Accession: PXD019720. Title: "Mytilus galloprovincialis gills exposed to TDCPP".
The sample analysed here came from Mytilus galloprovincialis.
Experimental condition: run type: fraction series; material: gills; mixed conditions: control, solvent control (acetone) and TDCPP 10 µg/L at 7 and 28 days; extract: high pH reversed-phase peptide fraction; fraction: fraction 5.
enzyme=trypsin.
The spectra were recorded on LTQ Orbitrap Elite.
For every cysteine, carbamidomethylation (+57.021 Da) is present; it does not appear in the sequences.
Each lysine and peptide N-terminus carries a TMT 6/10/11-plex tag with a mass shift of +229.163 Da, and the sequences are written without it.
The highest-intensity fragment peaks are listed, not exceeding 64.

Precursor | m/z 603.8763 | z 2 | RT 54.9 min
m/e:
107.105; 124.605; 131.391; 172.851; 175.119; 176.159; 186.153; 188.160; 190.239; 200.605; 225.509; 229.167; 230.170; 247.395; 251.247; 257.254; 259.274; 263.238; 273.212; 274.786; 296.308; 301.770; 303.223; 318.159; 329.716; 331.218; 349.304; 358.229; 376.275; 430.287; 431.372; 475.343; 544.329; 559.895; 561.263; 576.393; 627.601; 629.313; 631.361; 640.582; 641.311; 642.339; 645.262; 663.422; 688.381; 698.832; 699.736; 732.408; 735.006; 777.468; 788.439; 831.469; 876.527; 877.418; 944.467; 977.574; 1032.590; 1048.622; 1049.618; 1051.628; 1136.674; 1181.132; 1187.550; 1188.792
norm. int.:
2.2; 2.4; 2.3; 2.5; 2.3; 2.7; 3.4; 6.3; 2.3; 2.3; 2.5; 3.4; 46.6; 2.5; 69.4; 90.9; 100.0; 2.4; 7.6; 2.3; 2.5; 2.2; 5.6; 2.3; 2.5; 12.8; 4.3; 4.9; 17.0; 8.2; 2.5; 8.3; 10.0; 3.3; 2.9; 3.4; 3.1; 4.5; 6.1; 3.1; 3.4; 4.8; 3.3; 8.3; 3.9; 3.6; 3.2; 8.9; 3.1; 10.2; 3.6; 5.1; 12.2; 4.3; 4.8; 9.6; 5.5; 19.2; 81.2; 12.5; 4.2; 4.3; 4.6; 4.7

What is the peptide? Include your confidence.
{"TVNSTVK": "99%"}

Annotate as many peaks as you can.
230.170 is tag ion | 303.223 is a1+ | 331.218 is b1+ | 376.275 is y1+ | 430.287 is b2+ | 475.343 is y2+ | 544.329 is b3+ | 576.393 is y3+ | 631.361 is b4+ | 663.422 is y4+ | 732.408 is b5+ | 777.468 is y5+ | 831.469 is b6+ | 876.527 is y6+

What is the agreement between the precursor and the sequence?
With a calculated m/z of 603.8765, the error comes to -0.4 ppm.

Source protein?
Beta-taxilin (MGAL_10B076105, A0A8B6EQC4), residues 347 to 353.